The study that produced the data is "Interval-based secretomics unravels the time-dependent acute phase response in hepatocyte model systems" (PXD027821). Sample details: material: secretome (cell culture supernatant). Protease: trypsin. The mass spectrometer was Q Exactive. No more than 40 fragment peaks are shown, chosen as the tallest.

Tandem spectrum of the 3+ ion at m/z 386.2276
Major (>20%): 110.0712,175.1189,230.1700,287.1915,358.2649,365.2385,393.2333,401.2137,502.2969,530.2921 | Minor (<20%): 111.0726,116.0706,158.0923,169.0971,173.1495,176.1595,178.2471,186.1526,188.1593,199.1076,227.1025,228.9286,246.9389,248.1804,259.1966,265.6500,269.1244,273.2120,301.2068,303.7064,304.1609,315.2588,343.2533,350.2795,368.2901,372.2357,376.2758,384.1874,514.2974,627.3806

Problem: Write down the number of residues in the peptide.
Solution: Peptide length = 7 residues.

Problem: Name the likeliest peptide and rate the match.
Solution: [TMT6plex]-YHLLPER
Posterior probability: 99%

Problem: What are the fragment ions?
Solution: 175.1189 is y1 | 304.1609 is y2 | 401.2137 is y3 | 514.2974 is y4 | 627.3806 is y5 | 393.2333 is b1 | 530.2921 is b2 | 265.6500 is b2++ | 158.0923 is y1-NH3 | 384.1874 is y3-NH3 | 365.2385 is a1 | 502.2969 is a2 | 199.1076 is int PE-CO | 227.1025 is int PE | 110.0712 is imm H | 230.1700 is intact tag

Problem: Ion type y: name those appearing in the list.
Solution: y1, y2, y3, y4 and y5.

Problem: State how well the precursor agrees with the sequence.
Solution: The error is +0.6 ppm, given a calculated m/z of 386.2274.

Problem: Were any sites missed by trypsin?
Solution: Zero.

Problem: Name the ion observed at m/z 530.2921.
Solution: m/z 530.2921 corresponds to b2, i.e. the first 2 residues (YH), charge 1+.